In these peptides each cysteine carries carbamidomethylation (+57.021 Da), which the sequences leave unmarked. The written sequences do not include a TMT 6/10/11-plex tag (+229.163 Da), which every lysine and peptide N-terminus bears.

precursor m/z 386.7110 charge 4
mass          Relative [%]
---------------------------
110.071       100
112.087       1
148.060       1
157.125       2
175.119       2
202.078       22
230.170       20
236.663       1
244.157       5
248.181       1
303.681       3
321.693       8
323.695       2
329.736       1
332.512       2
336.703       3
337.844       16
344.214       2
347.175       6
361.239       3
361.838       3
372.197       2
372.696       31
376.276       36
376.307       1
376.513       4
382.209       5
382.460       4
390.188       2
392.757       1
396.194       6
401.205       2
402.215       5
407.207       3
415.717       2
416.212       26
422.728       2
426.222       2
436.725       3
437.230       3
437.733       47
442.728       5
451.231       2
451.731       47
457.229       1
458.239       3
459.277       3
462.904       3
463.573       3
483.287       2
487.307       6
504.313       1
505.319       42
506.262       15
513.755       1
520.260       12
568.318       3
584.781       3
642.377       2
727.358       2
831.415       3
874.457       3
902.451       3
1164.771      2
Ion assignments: y1 at 376.276, y2 at 505.319, y3 at 642.377, y3++ at 321.693, y6++ at 458.239, b1 at 344.214, b4++ at 372.696, b5 at 831.415, b5++ at 416.212, b6 at 902.451, b6++ at 451.731, b7++ at 520.260, b7+++ at 347.175, b8++ at 584.781, b8+++ at 390.188, y2-H2O at 487.307, y2-H2O++ at 244.157, y7-H2O++ at 513.755, b2-NH3 at 483.287, b4-NH3 at 727.358, b5-H2O++ at 407.207, b6-H2O++ at 442.728, a6 at 874.457, p-H2O++++ at 382.209, imm H at 110.071, imm R-NH3 at 112.087, whole tag at 230.170, p-H2O++++ M+1 at 382.460
Suggested sequence: NREDSAHEK 0.99
Molecular formula: C58[13C]8H108N18[15N]2O22; Monoisotopic mass: 1542.8156 Da; Precursor mass error: -0.5 ppm; Bond coverage: 7 of 8

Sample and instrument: Taxon: Chryseobacterium sp. P567. Conditions of this sample: strain: WX1; material: cells; time: 24 h; medium: doxycycline degradation medium. enzyme=trypsin. Instrument: Orbitrap Exploris 480, HCD.